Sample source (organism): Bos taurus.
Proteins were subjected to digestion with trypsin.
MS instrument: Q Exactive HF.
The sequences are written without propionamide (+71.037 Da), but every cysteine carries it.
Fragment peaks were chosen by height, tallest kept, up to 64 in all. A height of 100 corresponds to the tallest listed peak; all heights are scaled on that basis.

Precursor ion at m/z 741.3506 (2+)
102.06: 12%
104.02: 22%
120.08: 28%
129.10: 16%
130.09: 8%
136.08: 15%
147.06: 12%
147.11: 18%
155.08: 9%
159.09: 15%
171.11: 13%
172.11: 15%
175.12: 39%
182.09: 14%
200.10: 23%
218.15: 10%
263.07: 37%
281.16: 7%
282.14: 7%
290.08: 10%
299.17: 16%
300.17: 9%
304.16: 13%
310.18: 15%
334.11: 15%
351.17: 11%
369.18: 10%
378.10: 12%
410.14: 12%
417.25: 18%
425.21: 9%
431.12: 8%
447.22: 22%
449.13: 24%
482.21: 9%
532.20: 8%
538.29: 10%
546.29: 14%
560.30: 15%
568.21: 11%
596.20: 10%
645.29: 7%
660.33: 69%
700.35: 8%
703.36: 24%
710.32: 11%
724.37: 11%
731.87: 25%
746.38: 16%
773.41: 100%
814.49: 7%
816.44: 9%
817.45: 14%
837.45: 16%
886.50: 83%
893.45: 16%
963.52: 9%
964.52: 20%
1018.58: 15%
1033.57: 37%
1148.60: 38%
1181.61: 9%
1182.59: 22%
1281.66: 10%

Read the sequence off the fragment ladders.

Neutral precursor mass: 1480.687 Da, from m/z 741.3506 at charge 2+.

y ions in order from the C-terminus, measured from water plus a proton (19.018):
y1 175.12: +156.10 = R
y2 304.16: +129.04 = E
y3 417.25: +113.09 = L/I
y4 546.29: +129.04 = E
y5 660.33: +114.04 = N
y6 773.41: +113.08 = L/I
y7 886.50: +113.09 = L/I
y8 1033.57: +147.07 = F
y9 1148.60: +115.03 = D
Last y -> MH+ (whole peptide): 333.09 = an unresolved gap

Stepping through the b ions from the N-terminus, beginning from a proton (1.007):
b? 334.11: +333.10 = a gap (could be M(+15.99) + W, in either order)
b? 449.13: +115.02 = D
b? 596.20: +147.07 = F

What the steps support is [333.10 Da]DFLLNELER; they leave the rest open. L = Leu or Ile.

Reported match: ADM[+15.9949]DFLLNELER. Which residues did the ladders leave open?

333.10 = ADM[+15.9949] (calculated 333.099)
Calculated mass 1480.687 Da; observed 1480.687 Da.

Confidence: 99%
Identified fragments:
mz,ion
102.06,immonium E
120.08,immonium F
175.12,y_1
263.07,int. DM[+15.9949]
304.16,y_2
334.11,b_3
378.10,int. DM[+15.9949]D
410.14,int. M[+15.9949]DF
417.25,y_3
431.12,b_4-H2O
449.13,b_4
532.20,b_5-CH4SO
546.29,y_4
568.21,a_5
596.20,b_5
645.29,b_6-CH4SO
660.33,y_5
773.41,y_6
886.50,y_7
1033.57,y_8
1148.60,y_9